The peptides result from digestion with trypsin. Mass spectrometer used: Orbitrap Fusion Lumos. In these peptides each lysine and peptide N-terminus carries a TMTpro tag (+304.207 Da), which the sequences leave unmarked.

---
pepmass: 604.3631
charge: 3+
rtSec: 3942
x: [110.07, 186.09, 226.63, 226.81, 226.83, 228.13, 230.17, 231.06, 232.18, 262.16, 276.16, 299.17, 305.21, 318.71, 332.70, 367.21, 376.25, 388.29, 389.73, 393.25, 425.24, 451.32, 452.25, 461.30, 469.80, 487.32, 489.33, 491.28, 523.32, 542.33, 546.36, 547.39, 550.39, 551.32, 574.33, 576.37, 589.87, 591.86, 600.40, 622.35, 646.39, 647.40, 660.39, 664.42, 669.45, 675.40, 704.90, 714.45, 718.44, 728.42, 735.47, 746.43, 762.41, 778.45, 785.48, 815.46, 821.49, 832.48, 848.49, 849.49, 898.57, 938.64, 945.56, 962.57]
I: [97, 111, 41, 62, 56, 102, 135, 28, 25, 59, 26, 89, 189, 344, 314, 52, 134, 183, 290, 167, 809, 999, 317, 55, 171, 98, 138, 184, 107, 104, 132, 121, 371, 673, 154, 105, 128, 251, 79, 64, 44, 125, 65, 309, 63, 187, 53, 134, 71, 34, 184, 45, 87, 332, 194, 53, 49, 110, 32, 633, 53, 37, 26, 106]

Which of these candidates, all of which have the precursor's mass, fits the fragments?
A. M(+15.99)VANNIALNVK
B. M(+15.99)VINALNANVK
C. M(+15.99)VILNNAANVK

Choose B, M(+15.99)VINALNANVK. Ion types: b and y; matched: 6 for A, 8 for B and 6 for C.

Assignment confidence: almost certain, 99%
Peak labels: y(1) (451.32) | y(2) (550.39) | y(4) (735.47) | b(1) (452.25) | b(2) (551.32) | b(4) (778.45) | b(5) (849.49) | b(6) (962.57) | y(3)-NH3 (647.40) | y(4)-NH3 (718.44) | y(5)-NH3 (832.48) | b(2)-CH4SO (487.32) | b(3)-CH4SO (600.40) | b(3)-H2O (646.39) | b(4)-CH4SO (714.45) | b(5)-CH4SO (785.48) | b(6)-CH4SO (898.57) | a(2) (523.32) | a(5) (821.49) | int. NA (186.09) | int. IN (228.13) | int. INA (299.17) | cleaved tag (305.21)